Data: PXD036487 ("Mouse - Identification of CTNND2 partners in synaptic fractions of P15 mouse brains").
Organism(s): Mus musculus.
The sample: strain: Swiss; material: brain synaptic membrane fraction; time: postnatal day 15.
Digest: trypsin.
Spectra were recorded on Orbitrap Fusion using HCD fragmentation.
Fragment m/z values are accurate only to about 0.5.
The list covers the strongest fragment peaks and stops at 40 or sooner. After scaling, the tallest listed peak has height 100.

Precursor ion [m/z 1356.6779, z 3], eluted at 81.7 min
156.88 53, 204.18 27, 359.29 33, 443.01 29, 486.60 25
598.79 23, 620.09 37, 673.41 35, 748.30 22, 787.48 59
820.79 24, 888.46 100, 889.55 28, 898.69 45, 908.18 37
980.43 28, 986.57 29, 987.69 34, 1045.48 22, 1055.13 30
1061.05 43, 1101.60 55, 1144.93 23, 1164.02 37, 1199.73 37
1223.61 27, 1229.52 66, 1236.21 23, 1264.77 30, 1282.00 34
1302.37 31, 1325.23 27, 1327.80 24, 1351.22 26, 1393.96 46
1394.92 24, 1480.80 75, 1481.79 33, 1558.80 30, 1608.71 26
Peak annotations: 359.29 (y3); 443.01 (b5); 673.41 (y6); 787.48 (y7); 888.46 (y8); 889.55 (y8 isotope); 898.69 (b9); 908.18 (b18^2+); 987.69 (y9); 1101.60 (y10); 1264.77 (y11); 1327.80 (b13); 1393.96 (y12 or b28-H2O^2+); 1480.80 (y13); 1481.79 (y13 isotope)
Possible identities:
* VGQASEVARQTAEESGITNSASSTLLSEYNVTNNSIALR (strong)
Modifications: none
Calculated monoisotopic mass: 4067.0043 Da
Bond coverage: 12 of 38
Observed mass: 4067.012 Da